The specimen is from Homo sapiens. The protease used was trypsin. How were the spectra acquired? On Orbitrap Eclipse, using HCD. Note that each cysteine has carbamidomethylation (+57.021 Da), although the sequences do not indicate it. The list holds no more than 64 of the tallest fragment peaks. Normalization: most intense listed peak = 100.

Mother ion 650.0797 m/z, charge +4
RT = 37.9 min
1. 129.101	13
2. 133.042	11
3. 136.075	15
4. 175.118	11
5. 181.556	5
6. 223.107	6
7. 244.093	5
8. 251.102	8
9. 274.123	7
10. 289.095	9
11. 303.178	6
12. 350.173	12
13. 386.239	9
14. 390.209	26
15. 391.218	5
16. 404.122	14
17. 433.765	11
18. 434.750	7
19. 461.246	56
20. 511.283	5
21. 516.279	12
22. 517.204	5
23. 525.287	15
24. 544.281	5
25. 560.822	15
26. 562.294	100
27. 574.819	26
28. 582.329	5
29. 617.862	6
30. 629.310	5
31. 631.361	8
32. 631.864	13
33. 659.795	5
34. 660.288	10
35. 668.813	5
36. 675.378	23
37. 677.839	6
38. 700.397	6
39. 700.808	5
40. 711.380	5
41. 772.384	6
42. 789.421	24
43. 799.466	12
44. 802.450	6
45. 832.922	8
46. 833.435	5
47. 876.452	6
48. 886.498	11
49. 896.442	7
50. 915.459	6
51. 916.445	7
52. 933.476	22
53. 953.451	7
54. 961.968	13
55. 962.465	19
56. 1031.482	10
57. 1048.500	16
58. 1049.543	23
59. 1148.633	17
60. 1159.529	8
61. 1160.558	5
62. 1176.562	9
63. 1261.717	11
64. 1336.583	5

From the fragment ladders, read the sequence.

The precursor at m/z 650.0797 with charge 4+ has a neutral mass of 2596.290 Da.

Beginning at water plus a proton (19.018), read the y ions from the C-terminus:
y1 175.118: +156.100 = R
y2 303.178: +128.060 = Q
y3 390.209: +87.031 = S
y4 461.246: +71.037 = A
y5 562.294: +101.048 = T
y6 675.378: +113.084 = L/I
y7 789.421: +114.043 = N
y8 876.452: +87.031 = S
y9 933.476: +57.024 = G
y10 1048.500: +115.024 = D
y11 1176.562: +128.062 = Q
y12 1336.583: +160.021 = C(+57.02)
End of the y ladder to MH+: 1260.71 = an unresolved gap

Series: b; read from: N-terminus; start: a proton (1.007):
b? 700.397: +699.390 = an unresolved gap
b? 799.466: +99.069 = V
b? 886.498: +87.032 = S
b? 1148.633: +262.135 = a gap consistent with V + Y
b? 1261.717: +113.084 = L/I

Combined: (699.390 Da)VS(262.135 Da)LCQDGSNLTASQR. These steps give only the mass of each gap. I and L are not distinguished.

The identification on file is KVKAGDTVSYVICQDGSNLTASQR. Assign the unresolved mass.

The gap of 699.390 is KVKAGDT, calculated 699.392.
The gap of 262.135 is YV, calculated 262.132.
The whole peptide comes to 2596.292 Da, against 2596.290 measured.

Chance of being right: 99%
Fragment ions: y1 175.12 | y2 303.18 | y3 390.21 | y4 461.25 | y5 562.29 | y6 675.38 | y7 789.42 | y8 876.45 | y9 933.48 | y10 1048.50 | y11 1176.56 | y12 1336.58 | b7 700.40 | b8 799.47 | b9 886.50 | b10(2+) 525.29 | b11 1148.63 | b11(2+) 574.82 | b12 1261.72 | b12(2+) 631.36 | b13(2+) 711.38 | b15(2+) 832.92 | b18(2+) 961.97 | y5-H2O 544.28 | y9-H2O 915.46 | y9-NH3 916.45 | y10-NH3 1031.48 | y11-NH3 1159.53 | y12-H2O(2+) 659.80 | y12-NH3(2+) 660.29 | b6-NH3 582.33 | b9-H2O(2+) 434.75 | b10-H2O(2+) 516.28 | b18-NH3(2+) 953.45 | int. SY-CO 223.11 | int. QD 244.09 | int. SY 251.10 | int. IC 274.12 | int. CQ 289.10 | int. VSY 350.17 | int. CQD 404.12 | int. ICQD 517.20 | Imm-C(cam) 133.04 | Imm-Y 136.08 | b18(2+) iso1 962.47